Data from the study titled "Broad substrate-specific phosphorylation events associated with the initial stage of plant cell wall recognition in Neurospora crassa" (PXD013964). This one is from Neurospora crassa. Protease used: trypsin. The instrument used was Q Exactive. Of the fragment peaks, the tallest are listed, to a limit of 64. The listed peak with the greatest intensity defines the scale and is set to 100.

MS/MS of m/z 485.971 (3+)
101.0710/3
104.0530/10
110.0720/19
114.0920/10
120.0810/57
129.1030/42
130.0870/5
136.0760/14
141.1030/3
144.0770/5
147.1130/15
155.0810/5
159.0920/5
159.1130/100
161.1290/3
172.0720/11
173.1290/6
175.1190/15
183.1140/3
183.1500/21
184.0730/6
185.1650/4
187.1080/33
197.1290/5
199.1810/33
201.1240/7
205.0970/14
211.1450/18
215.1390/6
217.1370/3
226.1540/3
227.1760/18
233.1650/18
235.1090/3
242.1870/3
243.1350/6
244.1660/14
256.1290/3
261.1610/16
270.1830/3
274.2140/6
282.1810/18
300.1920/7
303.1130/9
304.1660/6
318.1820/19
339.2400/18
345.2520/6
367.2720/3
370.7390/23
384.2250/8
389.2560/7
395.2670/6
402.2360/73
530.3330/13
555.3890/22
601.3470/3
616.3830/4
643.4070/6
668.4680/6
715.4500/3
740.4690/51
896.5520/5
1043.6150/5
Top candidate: SVILFGVPLKPGTK
Reliability: 99%
Modified residues: none
Molecular formula: C70H118N16O17
Calculated monoisotopic mass: 1454.8861 Da
Bonds covered: 9 of 13
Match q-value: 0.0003
From protein: Delta-aminolevulinic acid dehydratase (NCU01013, Q7S819)
Position in protein: 130-143
Taxon: Neurospora crassa
Peak labels: {"imm. F": 120.0810, "y1-H2O": 129.1030, "y1-NH3": 130.0870, "y1": 147.1130, "int. PG": 155.0810, "a2": 159.1130, "int. PL-CO": 183.1500, "b2": 187.1080, "int. VP": 197.1290, "int. IL-CO": 199.1810, "int. FG": 205.0970, "int. PL": 211.1450, "int. KP": 226.1540, "int. IL": 227.1760, "int. LF-CO": 233.1650, "int. LK": 242.1870, "int. PGT": 256.1290, "int. LF": 261.1610, "b3-H2O": 282.1810, "b3": 300.1920, "int. FGV": 304.1660, "int. LFG": 318.1820, "int. PLK": 339.2400, "y7++": 370.7390, "y4-H2O": 384.2250, "b4-H2O": 395.2670, "y4": 402.2360, "y5": 530.3330, "y6": 643.4070, "y7": 740.4690, "y9": 896.5520, "y10": 1043.6150}